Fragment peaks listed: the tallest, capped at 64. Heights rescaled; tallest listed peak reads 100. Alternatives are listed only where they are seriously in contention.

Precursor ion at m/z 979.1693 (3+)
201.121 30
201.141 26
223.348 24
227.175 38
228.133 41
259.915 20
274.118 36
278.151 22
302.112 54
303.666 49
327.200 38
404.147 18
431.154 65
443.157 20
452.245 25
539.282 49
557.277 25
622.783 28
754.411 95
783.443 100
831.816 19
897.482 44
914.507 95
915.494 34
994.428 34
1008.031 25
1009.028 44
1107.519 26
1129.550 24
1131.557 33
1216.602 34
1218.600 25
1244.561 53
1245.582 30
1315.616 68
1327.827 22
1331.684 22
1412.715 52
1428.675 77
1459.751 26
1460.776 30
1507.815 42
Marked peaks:
783.443	y7
897.482	y8 +N
1507.815	y14
754.411	y14^2+
1331.684	y24^2+
274.118	b2 +C[Carbamidomethyl]I
994.428	b8
1107.519	b9 +L
1244.561	b10 +H
622.783	b10^2+
1315.616	b11 +A
1428.675	b12 +I
1216.602	b22-17^2+
Assignment: C[Carbamidomethyl]ITELEQ[Ammonia-loss]HLHAIPPTLAMNPQAQALR 35%
Precursor neutral mass: 2934.486 Da

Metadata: Species listed for the study: Caenorhabditis elegans and Homo sapiens. Digested with trypsin. The instrument was Q Exactive HF, and the fragmentation method was HCD.